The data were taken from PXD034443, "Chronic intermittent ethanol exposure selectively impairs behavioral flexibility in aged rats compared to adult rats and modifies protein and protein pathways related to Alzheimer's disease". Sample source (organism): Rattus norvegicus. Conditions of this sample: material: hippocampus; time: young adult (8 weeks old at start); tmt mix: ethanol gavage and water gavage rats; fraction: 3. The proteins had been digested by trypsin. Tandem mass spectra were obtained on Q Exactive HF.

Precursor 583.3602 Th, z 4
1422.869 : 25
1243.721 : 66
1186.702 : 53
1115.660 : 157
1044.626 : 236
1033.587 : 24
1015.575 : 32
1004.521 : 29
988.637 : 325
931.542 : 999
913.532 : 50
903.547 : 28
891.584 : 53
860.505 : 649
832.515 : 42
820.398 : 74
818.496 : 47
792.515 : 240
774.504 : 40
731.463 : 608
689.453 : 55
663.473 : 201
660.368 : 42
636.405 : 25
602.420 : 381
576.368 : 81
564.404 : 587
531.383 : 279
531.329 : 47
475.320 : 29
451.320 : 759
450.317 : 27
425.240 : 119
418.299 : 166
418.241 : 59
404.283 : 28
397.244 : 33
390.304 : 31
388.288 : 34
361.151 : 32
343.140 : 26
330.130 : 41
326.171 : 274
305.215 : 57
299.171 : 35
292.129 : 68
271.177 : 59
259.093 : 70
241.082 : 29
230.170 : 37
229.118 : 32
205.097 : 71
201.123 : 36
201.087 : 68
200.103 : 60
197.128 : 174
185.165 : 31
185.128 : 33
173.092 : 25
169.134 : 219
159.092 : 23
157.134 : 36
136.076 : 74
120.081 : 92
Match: [TMTpro]-IIAEEAIAAGVPVEVLK[TMTpro]
Estimated probability: 0.99
PTMs: a TMTpro tag on the N-terminus and a TMTpro tag on K17; Formula: C95[13C]14H186N20[15N]4O30; Theoretical neutral mass: 2329.4118 Da; Intensity explained: 86%; Observed mass: 2329.412 Da
Ions assigned: 931.542 = b6+, 451.320 = y1+, 860.505 = b5+, 731.463 = b4+, 564.404 = y2+, 602.420 = b3+, 988.637 = y6+, 531.383 = b2+, 326.171 = internal PVE, 792.515 = y4+, 1044.626 = b7+, 169.134 = internal VP-CO, 663.473 = y3+, 197.128 = internal VP, 418.299 = b1+, 1115.660 = b8+, 425.240 = internal VPVE, 259.093 = internal EE, 201.087 = internal AE, 1243.721 = b10+, 200.103 = internal AAG, 305.215 = tag ion, 891.584 = y5+, 1186.702 = b9+, 913.532 = b6-H2O+, 832.515 = a5+, 330.130 = internal AEE, 774.504 = y4-H2O+, 201.123 = internal VE-CO, 157.134 = internal IA-CO, 299.171 = internal AAGV, 185.128 = internal IA, 229.118 = internal VE, 390.304 = a1+, 241.082 = internal EE-H2O, 903.547 = a6+, 173.092 = internal AE-CO